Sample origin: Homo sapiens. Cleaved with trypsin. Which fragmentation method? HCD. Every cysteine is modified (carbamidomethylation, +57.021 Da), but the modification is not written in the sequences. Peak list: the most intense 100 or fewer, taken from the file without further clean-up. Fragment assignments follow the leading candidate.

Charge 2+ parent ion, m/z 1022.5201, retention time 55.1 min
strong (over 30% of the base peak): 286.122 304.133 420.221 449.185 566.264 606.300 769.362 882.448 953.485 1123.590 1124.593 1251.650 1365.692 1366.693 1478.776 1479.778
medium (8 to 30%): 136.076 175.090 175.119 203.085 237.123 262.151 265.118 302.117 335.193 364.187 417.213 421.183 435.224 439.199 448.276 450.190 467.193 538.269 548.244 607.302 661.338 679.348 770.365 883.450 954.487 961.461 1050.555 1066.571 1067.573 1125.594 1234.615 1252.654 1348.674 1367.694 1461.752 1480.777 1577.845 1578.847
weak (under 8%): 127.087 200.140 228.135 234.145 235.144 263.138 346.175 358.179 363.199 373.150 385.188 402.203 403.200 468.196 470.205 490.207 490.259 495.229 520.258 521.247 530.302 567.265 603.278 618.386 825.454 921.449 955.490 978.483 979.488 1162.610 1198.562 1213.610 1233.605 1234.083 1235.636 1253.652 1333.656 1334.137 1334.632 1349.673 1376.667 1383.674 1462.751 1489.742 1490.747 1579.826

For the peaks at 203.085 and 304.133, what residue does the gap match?
The two peaks differ by 101.048; this matches threonine (T), residue mass 101.048.

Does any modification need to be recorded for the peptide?
No modification to report.

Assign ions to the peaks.
ion	m/z
y1 +R	175.12
y2 +S	262.15
y3 +T	363.20
y4 +G	420.22
y5 +W	606.30
y6 +Y	769.36
y7 +L	882.45
y8 +A	953.49
y9 +L	1066.57
y10 +G	1123.59
y11 +Q	1251.65
y12 +N	1365.69
y13 +I	1478.78
y14 +V	1577.85
b2 +AM	203.09
b3 +T	304.13
b4 +Y	467.19
b5 +V	566.26
b6 +I	679.35
b8 +NQ	921.45
y3-17	346.18
y11-17	1234.62
y12-17	1348.67
y13-17	1461.75
b3-18	286.12
b4-18	449.19
b6-18	661.34
a2	175.09
a4	439.20
a5	538.27
internal-IN-28	200.14
internal-IN	228.14
internal-YV-28	235.14
internal-TY-28	237.12
internal-YV	263.14
internal-TY	265.12
internal-TYV	364.19
internal-MTYV	495.23
internal-LYWG	520.26
imm Y	136.08
b4-18 isotope	450.19
b4 isotope	468.20
b5 isotope	567.27
y5 isotope	607.30
y6 isotope	770.37
y7 isotope	883.45
y8 isotope	954.49
y8 2nd isotope	955.49
y9 isotope	1067.57
y10 isotope	1124.59
y10 2nd isotope	1125.59
y11 isotope	1252.65
y11 2nd isotope	1253.65
y12-17 isotope	1349.67
y12 isotope	1366.69
y12 2nd isotope	1367.69
y13-17 isotope	1462.75
y13 isotope	1479.78
y13 2nd isotope	1480.78
y14 isotope	1578.85

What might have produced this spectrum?
AMTYVINQGLALYWGTSR
Match probability: 99%